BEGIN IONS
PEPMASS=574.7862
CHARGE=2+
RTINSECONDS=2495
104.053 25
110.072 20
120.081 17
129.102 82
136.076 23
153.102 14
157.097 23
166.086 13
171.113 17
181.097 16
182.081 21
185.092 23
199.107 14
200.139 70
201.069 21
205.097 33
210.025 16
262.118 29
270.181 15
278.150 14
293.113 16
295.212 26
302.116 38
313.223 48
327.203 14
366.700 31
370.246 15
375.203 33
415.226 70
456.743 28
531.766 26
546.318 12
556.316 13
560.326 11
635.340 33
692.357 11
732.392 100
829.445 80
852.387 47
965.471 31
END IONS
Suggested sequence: MSTPPPVKEY (prob. 0.90)
Chemical formula: C52H81N11O16S; Calculated monoisotopic mass: 1147.5583 Da; Share of listed intensity explained: 45%; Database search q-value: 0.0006; Precursor neutral mass: 1147.558 Da; Order not shown by the fragments: M1-T3, P6-E9
Fragment ions: 104.053 is immonium M; 136.076 is immonium Y; 171.113 is TP-CO internal; 181.097 is TP-H2O internal; 182.081 is y1; 199.107 is TP internal; 201.069 is b2-H2O; 293.113 is y2-H2O; 302.116 is b3-H2O; 366.700 is y6++; 415.226 is y7++; 456.743 is y8-H2O++; 635.340 is y5; 732.392 is y6; 829.445 is y7

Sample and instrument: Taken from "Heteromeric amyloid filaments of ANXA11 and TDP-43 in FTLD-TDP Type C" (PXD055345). The material is from Homo sapiens. Sarkosyl-insoluble filaments were extracted from cortex of individuals with FTLD-TDP Type C and analysed by chymotryptic peptide mass spectrometry. The aim was to identify the proteins that make up the filaments, including ANXA11 together with TDP-43. Runs are STAGE-tip peptide fractions from two individuals. Sample details: material: prefrontal cortex, sarkosyl-insoluble filament extract; clinical group: FTLD-TDP type C; extract: sarkosyl-insoluble, chymotrypsin digest; fraction: 2. Proteolysis was carried out with chymotrypsin. Instrument: Q Exactive Plus, HCD.